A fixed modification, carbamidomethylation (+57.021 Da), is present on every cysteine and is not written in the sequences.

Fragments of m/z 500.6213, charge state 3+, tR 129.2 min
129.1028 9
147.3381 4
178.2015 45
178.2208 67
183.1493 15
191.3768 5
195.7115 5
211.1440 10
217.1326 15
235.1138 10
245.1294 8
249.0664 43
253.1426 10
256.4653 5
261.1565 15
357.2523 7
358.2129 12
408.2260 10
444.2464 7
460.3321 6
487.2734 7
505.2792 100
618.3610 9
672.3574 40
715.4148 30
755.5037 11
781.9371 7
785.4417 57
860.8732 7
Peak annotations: 261.16 y3 +GGK, 408.23 y4 +F, 505.28 y5 +P, 253.14 y5++, 618.36 y6 +L, 715.41 y7 +P, 358.21 y7++, 444.25 b4, 672.36 b6 +VE, 785.44 b7 +I, 129.10 y1-H2O, 183.15 internal IP-CO, 211.14 internal IP, 217.13 internal PF-CO, 245.13 internal PF
Call: N[Deamidated]SLKVEIPLPFGGK [95%]
Mods: deamidation on N1
Monoisotopic mass: 1498.8395 Da
Bond coverage: 7 of 13
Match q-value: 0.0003
Stretches of unproven order: N1-K4, V5-E6, G12-K14

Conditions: The specimen is from Macaca mulatta. Recorded for this sample: material: depleted plasma; health: cortical injury of primary motor cortex; time: 14 days after injury (before second infusion). enzyme=trypsin. Spectra from Orbitrap Fusion Lumos, fragmentation method HCD.